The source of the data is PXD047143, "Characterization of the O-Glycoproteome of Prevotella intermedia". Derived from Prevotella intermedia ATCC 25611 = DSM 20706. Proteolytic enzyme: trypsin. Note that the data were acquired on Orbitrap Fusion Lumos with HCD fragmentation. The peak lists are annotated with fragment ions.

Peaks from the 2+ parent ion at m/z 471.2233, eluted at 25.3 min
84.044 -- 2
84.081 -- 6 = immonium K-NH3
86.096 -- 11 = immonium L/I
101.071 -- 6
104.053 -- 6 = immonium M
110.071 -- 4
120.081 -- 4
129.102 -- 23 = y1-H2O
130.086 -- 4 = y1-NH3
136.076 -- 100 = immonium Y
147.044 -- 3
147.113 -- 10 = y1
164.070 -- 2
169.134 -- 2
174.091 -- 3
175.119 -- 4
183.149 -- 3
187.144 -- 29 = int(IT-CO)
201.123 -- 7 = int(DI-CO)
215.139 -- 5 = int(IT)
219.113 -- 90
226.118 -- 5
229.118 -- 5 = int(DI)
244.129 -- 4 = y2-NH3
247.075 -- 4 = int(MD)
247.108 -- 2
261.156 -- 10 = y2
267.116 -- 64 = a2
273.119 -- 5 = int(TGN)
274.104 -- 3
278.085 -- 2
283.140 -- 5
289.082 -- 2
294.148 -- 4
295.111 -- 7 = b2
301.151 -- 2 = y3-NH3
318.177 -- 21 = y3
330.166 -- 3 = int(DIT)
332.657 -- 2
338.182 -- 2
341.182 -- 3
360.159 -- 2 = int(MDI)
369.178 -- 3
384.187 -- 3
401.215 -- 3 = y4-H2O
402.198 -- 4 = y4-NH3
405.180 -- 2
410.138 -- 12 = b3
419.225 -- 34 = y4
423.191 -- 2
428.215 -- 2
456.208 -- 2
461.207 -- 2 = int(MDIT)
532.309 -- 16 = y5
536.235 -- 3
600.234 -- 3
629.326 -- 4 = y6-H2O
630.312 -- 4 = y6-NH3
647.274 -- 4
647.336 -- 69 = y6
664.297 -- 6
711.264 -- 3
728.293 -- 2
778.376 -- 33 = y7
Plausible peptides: {"YMDITGNK": "firm, 99%"}
Theoretical neutral mass: 940.4324 Da
Matched intensity: 73%
Backbone bonds with an ion: 7 of 7
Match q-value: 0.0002
Order taken from the database: none